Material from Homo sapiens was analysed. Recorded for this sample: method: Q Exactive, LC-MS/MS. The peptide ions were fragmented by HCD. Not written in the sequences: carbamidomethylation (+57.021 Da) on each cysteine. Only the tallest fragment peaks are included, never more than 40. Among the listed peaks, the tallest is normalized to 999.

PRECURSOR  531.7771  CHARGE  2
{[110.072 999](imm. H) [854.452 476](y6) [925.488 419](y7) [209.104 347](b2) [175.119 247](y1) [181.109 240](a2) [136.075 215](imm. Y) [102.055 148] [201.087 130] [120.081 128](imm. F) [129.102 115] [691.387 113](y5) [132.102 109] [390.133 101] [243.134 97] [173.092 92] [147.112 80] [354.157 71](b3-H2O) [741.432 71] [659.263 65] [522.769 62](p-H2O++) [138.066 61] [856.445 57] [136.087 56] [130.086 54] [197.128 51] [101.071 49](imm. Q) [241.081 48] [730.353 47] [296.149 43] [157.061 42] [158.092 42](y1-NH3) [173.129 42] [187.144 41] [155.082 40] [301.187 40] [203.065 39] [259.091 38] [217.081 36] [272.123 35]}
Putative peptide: HAYQQFLR [0.98]
Mods: none | Calculated mass: 1061.5407 Da | Precursor error: -1.0 ppm | Bond coverage: 4 of 7 | Observed mass: 1061.540 Da | Order not fixed by the main ion series: Q4-L7